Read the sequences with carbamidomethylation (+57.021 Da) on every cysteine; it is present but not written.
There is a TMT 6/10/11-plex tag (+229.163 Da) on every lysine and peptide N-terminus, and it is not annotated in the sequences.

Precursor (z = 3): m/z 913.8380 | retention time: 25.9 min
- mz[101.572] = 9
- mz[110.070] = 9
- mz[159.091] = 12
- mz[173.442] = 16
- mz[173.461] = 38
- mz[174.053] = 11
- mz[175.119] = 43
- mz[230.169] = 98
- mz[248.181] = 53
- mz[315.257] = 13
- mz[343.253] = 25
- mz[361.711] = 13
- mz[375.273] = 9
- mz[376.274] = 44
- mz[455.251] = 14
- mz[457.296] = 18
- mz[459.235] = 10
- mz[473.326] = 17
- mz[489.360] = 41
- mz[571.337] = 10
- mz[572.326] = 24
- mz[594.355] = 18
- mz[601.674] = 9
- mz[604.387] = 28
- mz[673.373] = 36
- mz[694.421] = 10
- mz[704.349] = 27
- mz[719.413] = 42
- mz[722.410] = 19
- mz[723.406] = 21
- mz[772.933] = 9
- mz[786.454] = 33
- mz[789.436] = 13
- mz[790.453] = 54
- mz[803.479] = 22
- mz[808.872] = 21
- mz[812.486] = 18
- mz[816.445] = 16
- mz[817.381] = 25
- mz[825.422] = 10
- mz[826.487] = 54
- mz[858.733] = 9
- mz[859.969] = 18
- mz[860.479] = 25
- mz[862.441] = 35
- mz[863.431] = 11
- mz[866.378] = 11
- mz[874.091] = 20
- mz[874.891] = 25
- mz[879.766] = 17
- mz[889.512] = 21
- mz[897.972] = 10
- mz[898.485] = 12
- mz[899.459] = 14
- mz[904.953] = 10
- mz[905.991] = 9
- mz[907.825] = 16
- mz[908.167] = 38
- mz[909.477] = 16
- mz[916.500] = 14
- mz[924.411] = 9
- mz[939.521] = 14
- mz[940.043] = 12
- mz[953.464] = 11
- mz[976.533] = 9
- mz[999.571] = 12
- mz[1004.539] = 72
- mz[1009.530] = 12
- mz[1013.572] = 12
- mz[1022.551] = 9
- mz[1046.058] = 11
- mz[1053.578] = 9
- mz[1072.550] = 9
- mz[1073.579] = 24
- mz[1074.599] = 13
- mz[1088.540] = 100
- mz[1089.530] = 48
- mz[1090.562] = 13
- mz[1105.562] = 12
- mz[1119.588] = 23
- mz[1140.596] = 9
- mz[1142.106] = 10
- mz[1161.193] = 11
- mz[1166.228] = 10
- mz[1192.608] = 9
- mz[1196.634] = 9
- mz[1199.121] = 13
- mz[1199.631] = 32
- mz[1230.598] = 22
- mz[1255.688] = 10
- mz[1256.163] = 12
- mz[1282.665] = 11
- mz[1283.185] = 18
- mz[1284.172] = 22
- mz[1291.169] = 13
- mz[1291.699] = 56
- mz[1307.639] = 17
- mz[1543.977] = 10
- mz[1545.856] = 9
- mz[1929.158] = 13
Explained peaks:
* 175.119 = y(1) +R
* 862.441 = y(8)
* 1088.540 = y(10) +PE
* 723.406 = y(11)++ +K
* 772.933 = y(12)++ +V
* 816.445 = y(13)++ +S
* 859.969 = y(14)++ +S
* 916.500 = y(15)++ +I
* 1009.530 = y(16)++ +W
* 1073.579 = y(18)++ +GA
* 1142.106 = y(19)++ +H
* 1199.121 = y(20)++ +N
* 343.253 = b(1) +I
* 457.296 = b(2) +N
* 594.355 = b(3) +H
* 722.410 = b(5) +GA
* 361.711 = b(5)++
* 826.487 = b(11)++
* 939.521 = b(13)++ +PE
* 1283.185 = b(20)++
* 1004.539 = b(7)-NH3
* 315.257 = a(1)
* 694.421 = a(5)
* 907.825 = precursor-H2O+++
* 908.167 = precursor-NH3+++
* 110.070 = imm H
* 159.091 = imm W
* 230.169 = cleaved tag
* 1199.631 = y(20)++ M+1
Best hit: INHGAWISSVKPEFGPGISER (prob. 99%)
Mods: only the fixed ones; Calculated mass: 2738.4910 Da; Mass error: +0.4 ppm; Intensity explained: 38%; Cleavages seen: 12 of 20; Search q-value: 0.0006; Species: Arabidopsis thaliana; Residues the ladder does not order: G4-A5, P12-E13, F14-E20

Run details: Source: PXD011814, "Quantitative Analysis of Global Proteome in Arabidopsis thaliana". The biological material was derived from Arabidopsis thaliana. The sample: material: seedling. Digestion enzyme: trypsin. Precursors were fragmented using HCD; instrument: Q Exactive.